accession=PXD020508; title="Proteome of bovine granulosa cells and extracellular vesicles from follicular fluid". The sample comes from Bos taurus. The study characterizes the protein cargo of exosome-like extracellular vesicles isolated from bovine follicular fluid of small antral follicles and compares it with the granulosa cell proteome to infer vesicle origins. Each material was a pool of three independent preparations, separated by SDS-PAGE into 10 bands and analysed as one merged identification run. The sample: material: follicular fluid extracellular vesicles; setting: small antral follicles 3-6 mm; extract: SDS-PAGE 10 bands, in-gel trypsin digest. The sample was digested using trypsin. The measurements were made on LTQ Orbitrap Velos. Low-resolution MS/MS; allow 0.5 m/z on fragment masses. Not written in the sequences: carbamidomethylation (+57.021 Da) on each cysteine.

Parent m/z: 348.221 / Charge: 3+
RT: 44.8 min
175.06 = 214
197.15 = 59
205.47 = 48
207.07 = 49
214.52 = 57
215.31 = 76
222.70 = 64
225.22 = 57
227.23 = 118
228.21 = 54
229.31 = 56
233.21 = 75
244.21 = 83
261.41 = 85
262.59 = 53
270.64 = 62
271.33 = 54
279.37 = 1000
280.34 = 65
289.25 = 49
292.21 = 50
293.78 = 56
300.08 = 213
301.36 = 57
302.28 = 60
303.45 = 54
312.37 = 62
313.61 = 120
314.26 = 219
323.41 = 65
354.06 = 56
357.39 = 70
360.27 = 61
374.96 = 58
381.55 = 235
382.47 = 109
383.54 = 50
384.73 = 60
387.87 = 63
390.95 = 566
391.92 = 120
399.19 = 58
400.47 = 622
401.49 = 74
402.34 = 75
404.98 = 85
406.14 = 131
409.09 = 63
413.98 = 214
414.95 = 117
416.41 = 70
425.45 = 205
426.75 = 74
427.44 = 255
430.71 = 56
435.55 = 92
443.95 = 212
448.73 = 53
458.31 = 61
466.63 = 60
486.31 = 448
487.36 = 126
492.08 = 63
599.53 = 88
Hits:
  SRIEILRR (high)
Elemental formula: C44H83N17O12
Intensity explained: 39%
Protein's organism: Bos taurus
Precursor neutral mass: 1041.641 Da
Interpreted peaks:
- 175.06: y1
- 227.23: b2-17
- 244.21: b2
- 279.37: y4^2
- 300.08: b5^2
- 314.26: y2-17
- 400.47: y6^2
- 486.31: b4
- 487.36: b4 isotope
- 599.53: b5